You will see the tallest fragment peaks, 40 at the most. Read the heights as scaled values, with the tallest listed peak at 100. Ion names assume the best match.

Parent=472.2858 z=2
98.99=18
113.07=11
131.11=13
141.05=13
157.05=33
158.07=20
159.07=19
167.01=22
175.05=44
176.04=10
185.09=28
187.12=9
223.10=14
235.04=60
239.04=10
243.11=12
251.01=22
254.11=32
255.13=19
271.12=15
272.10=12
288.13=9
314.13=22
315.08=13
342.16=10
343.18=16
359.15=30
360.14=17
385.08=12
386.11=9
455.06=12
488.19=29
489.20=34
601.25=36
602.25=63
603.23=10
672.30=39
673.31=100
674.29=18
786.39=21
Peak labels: [(175.05, "y1"), (288.13, "y2"), (359.15, "y3"), (488.19, "y4"), (601.25, "y5"), (672.30, "y6"), (272.10, "b3"), (343.18, "b4"), (157.05, "y1-18"), (271.12, "y2-17"), (342.16, "y3-17"), (141.05, "b2-18"), (254.11, "b3-18"), (131.11, "a2")]
Call: GTIAIEAIR
Certainty: 99%
Mods: none
Chemical formula: C41H74N12O13
Theoretical neutral mass: 942.5498 Da
Precursor mass error: +7.6 ppm
Intensity explained: 35%
Bond coverage: 6 of 8
Protein: Uncharacterized protein ORF127 (ORF127, F1D1F0)
Protein positions: 36-44
Observed mass: 942.557 Da
Stretches of unproven order: G1-I3

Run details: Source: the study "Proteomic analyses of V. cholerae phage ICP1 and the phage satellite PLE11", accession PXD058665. The study covers Vibrio cholerae O1 biovar El Tor str. N16961 and Vibrio phage ICP1_2006_E. Sample details: strain: ICP1_2006_Dha_E deltaCRISPR deltacas2-3; material: purified ICP1 virions; genotype: PLE-negative host; treatment: infection with ICP1_2006_Dha_E deltaCRISPR deltacas2-3 at MOI 2.5. The protease used was trypsin. Spectra from Orbitrap Fusion Lumos, fragmentation method HCD. The fragment scans are low resolution (about ±0.5 m/z).